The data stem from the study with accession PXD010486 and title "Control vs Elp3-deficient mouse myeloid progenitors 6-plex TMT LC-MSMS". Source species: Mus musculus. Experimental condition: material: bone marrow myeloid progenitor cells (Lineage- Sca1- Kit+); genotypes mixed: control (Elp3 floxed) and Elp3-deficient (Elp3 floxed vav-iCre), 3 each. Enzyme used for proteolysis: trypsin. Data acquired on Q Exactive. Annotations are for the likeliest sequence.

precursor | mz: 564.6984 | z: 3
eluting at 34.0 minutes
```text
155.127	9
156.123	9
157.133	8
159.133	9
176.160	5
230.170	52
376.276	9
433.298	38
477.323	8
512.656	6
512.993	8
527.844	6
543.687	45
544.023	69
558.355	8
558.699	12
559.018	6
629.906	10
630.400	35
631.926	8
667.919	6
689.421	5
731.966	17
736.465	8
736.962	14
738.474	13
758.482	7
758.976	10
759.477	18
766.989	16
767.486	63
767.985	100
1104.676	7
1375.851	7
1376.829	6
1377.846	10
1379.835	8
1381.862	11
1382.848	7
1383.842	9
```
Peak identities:
y1 +K[TMT6plex]: 376.276
y2 +G: 433.298
y5++ +K[TMT6plex]K[TMT6plex]D: 631.926
b5++: 630.400
precursor-H2O+++: 558.699
precursor-NH3+++: 559.018
cleaved tag: 230.170
Candidate peptides:
* [TMT6plex]-AQ[Deamidated]K[TMT6plex]K[TMT6plex]DGK[TMT6plex] (0.95)
Chemical formula: C64[13C]16H138N14[15N]4O20; Calculated monoisotopic mass: 1691.0753 Da; Error: -1.1 ppm; Share of listed intensity explained: 23%; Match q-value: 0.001; Observed mass: 1691.073 Da; Order taken from the database: A1-Q2, K3-D5